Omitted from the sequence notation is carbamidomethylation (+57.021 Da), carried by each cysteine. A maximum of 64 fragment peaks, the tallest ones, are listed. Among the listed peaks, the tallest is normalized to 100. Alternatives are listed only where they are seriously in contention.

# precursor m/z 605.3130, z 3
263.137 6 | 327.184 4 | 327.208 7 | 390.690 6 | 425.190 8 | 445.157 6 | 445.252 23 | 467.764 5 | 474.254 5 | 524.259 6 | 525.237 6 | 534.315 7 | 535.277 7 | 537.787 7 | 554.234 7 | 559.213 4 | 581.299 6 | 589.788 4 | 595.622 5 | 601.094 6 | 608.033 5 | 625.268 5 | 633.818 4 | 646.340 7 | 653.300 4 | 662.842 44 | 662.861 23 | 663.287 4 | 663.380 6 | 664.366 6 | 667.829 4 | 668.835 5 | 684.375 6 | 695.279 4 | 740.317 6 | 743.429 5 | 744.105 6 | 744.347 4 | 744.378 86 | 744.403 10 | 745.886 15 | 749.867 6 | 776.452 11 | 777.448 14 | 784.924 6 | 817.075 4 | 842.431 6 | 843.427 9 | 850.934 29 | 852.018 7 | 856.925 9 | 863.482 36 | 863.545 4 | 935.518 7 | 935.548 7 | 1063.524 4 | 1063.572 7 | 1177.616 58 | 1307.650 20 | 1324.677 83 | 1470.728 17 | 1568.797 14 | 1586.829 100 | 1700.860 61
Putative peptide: INVYFNEASGGKYVPR (prob. 99%)
Modified residues: none
Chemical formula: C83H124N22O24
Error: +0.7 ppm
Explained intensity: 67%
Cleavages seen: 10 of 15
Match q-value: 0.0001
Species: Arabidopsis thaliana
Residues the ladder does not order: G10-K12, Y13-R16
Assignments:
327.208 → b3
425.190 → internal YFN
467.764 → y9^2+
524.259 → internal NVYF
534.315 → y4
554.234 → internal YFNE
662.842 → y12^2+
744.378 → y13^2+
776.452 → y7
842.431 → y15-NH3^2+
850.934 → y15^2+
863.482 → y8
1063.572 → y10
1177.616 → y11
1307.650 → y12-NH3
1324.677 → y12
1470.728 → y13-NH3
1568.797 → y14-H2O
1586.829 → y14
1700.860 → y15

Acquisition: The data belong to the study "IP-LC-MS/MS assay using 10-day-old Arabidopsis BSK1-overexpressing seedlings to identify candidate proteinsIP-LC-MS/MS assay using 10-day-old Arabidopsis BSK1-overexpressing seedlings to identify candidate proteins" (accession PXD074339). Sample: Arabidopsis thaliana. The sample: material: seedlings; time: 10 days; extract: anti-GFP immunoprecipitation. Digest: trypsin. Instrument: timsTOF Pro, CID.